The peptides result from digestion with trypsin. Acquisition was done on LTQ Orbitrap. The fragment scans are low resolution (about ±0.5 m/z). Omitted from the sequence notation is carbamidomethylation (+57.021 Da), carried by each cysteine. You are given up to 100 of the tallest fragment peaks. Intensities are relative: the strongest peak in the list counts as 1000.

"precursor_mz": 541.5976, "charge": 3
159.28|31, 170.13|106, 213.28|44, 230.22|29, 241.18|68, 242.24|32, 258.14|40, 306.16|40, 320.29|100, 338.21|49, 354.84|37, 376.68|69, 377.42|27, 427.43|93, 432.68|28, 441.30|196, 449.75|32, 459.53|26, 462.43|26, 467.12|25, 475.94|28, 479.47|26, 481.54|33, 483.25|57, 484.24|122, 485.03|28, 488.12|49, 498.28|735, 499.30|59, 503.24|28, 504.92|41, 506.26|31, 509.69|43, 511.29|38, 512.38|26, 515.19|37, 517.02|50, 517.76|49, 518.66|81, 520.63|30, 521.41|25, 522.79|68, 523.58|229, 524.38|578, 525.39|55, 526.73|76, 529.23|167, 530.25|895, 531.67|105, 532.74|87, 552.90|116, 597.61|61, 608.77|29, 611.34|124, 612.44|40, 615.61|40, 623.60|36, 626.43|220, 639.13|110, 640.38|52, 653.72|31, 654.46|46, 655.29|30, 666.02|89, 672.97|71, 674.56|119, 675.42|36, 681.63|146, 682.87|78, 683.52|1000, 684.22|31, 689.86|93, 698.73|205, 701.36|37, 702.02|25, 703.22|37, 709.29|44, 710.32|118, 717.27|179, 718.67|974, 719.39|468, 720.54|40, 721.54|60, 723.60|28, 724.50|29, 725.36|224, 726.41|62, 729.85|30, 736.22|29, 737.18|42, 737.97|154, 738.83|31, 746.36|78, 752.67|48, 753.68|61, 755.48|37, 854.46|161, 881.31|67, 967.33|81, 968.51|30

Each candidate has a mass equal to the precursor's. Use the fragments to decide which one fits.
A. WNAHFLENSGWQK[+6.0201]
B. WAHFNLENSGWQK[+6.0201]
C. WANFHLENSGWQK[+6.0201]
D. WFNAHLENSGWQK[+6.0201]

Result: C, WANFHLENSGWQK[+6.0201].

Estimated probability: 99%
Fragment ions:
258.14 b2+
484.24 y8++
524.38 y4+
525.39 y4+ isotope
552.90 y9++
611.34 y5+
612.44 y5+ isotope
626.43 y10++
674.56 y11-H2O++
683.52 y11++
718.67 y12++
725.36 y6+
726.41 y6+ isotope
854.46 y7+
967.33 y8+
968.51 y8+ isotope